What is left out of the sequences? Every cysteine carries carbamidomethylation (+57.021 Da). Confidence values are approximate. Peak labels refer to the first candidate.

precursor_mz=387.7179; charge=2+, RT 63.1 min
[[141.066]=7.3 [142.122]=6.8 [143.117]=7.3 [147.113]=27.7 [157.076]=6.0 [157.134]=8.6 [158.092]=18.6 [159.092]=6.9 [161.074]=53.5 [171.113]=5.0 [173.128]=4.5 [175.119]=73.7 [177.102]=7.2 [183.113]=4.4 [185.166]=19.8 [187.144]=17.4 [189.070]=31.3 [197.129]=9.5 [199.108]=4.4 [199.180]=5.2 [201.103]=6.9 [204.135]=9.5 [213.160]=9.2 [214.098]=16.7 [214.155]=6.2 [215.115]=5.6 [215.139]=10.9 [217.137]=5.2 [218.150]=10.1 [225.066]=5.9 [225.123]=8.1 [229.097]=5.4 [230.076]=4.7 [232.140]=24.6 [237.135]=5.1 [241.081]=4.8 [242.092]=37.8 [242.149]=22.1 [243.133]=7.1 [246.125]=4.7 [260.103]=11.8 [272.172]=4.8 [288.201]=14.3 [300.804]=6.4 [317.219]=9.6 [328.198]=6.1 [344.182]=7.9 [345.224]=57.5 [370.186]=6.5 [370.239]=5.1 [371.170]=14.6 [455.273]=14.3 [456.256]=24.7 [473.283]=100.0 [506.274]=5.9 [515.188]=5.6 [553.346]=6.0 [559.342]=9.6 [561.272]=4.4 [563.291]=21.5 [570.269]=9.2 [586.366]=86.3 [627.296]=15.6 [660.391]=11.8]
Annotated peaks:
| m/z | ion |
|---|---|
| 175.119 | y1 +R |
| 232.140 | y2 +G |
| 345.224 | y3 +L |
| 473.283 | y4 +Q |
| 586.366 | y5 +I |
| 189.070 | b2 +GM |
| 158.092 | y1-NH3 |
| 215.115 | y2-NH3 |
| 328.198 | y3-NH3 |
| 455.273 | y4-H2O |
| 456.256 | y4-NH3 |
| 161.074 | a2 |
| 143.117 | internal LG-CO |
| 171.113 | internal LG |
| 214.155 | internal IQ-CO |
| 242.149 | internal IQ |
Best match: GMIQLGR
Match confidence: 0.98
Other candidates: none found
Modifications: none
Elemental formula: C32H59N11O9S
Error: -0.7 ppm
Matched intensity: 54%
Bonds covered: 5 of 6
Source protein: Complement component C9 (C9, Q62930)
Position in protein: 301-307

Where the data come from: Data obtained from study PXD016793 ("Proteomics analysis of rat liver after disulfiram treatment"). The specimen is from Rattus norvegicus. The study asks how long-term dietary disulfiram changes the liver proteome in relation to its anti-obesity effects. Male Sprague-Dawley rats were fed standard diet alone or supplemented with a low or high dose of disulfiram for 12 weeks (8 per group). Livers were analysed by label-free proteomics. The proteins underwent trypsin digestion. Instrument: Q Exactive; fragmentation: HCD.